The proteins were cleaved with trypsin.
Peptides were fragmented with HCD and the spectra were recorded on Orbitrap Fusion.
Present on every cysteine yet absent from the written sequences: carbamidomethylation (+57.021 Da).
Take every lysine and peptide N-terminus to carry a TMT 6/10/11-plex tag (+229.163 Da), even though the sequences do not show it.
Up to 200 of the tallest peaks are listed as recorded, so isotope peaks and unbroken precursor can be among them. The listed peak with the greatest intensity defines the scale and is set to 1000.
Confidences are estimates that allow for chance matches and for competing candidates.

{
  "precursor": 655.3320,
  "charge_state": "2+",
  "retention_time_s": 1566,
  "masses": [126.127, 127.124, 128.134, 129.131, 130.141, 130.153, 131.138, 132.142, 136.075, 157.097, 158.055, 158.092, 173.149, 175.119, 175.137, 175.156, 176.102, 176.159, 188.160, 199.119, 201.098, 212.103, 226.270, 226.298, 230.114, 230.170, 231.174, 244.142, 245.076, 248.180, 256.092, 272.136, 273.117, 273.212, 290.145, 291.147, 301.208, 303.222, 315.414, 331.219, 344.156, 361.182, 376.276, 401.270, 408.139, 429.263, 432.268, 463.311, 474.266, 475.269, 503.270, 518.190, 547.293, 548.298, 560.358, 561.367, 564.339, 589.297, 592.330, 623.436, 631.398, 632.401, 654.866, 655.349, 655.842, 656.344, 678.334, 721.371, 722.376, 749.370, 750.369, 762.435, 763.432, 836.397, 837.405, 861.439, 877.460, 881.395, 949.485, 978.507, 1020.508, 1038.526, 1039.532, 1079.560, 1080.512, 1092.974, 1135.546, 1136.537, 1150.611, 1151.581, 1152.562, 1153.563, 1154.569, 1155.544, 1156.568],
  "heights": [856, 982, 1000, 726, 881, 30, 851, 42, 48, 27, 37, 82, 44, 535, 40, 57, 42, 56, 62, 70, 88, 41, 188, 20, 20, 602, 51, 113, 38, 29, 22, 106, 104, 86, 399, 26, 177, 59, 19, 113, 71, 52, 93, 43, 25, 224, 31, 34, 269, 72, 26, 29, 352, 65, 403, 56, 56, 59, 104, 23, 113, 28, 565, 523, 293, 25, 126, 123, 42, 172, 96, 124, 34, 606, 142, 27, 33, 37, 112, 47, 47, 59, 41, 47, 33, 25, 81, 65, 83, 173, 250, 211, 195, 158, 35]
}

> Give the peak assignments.
128.134 = reporter | 127.124 = reporter | 130.141 = reporter | 126.127 = reporter | 131.138 = reporter | 129.131 = reporter | 836.397 = b5+ | 230.170 = intact tag | 175.119 = y1+ | 290.145 = y2+ | 474.266 = y4+ | 429.263 = b2+ | 301.208 = b1+ | 837.405 = b5+ M+1 | 721.371 = b4+ | 949.485 = b6+ | 272.136 = y2-H2O+ | 273.117 = y2-NH3+ | 592.330 = b3+ | 273.212 = a1+ | 158.092 = y1-NH3+ | 1135.546 = b8+ | 475.269 = y4+ M+1 | 344.156 = y3-NH3+ | 589.297 = y5+ | 564.339 = a3+ | 361.182 = y3+ | 231.174 = intact tag M+1 | 136.075 = immonium Y | 1020.508 = b7+ | 401.270 = a2+ | 722.376 = b4+ M+1 | 132.142 = reporter M+1 | 245.076 = ED internal | 881.395 = y7+ | 291.147 = y2+ M+1 | 408.139 = YED internal

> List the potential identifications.
1. AQYEDIAN(deam)R | very high

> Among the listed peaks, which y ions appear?
y1, y2, y3, y4, y5 and y7.